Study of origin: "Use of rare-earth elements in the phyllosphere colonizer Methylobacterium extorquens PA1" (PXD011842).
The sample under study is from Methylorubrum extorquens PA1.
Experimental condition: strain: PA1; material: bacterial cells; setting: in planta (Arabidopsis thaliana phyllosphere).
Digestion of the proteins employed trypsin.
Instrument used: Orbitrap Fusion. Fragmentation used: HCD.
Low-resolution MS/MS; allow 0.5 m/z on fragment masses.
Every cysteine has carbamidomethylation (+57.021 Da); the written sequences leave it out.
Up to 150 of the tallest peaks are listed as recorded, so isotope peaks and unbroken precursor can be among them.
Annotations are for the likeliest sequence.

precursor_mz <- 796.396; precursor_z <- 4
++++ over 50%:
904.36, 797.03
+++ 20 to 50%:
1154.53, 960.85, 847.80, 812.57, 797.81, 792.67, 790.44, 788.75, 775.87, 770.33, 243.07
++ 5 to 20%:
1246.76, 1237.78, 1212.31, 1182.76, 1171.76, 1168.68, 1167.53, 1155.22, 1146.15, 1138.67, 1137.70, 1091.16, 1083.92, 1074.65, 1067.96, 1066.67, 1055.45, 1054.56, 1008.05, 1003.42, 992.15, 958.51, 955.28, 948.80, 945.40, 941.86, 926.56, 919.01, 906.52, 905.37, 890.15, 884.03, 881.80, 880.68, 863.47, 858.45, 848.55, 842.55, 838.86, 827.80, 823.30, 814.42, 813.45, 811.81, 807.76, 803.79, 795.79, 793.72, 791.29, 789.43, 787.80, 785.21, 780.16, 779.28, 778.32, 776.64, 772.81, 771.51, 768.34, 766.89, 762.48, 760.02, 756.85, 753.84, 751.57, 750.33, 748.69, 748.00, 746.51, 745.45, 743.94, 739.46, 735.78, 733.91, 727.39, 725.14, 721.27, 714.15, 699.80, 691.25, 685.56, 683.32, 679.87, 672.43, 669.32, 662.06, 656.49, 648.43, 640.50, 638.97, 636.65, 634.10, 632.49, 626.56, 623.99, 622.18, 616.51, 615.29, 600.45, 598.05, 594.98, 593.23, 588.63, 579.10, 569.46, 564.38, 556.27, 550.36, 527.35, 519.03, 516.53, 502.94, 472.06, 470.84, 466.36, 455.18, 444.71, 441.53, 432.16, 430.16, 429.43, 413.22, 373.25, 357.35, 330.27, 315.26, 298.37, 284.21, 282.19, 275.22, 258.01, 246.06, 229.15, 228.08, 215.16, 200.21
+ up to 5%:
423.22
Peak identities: {"284.21": "y2+", "1054.56": "y9+", "1167.53": "y10+", "847.80": "y15++", "904.36": "y16++", "960.85": "y17++", "775.87": "y21+++", "243.07": "b2+", "330.27": "b3+", "858.45": "b8+", "215.16": "a2+", "745.45": "b7+ or b14++", "1055.45": "y9+ 13C", "1168.68": "y10+ 13C"}
Interpretation: IESTQGEICSGTLIAQDIVLTAAHCVMHK
Confidence: 90%
Modifications: only the fixed ones | Molecular formula: C134H224N38O45S3 | Share of listed intensity explained: 16% | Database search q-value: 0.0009 | From protein: Putative peptidase (KEC54_08320, A0A1P8QWQ3) | Protein positions: 44-72 | Organism: Methylorubrum extorquens | Order taken from the database: I1-E2, T4-I8, C9-T12, A15-V19, T21-M27, H28-K29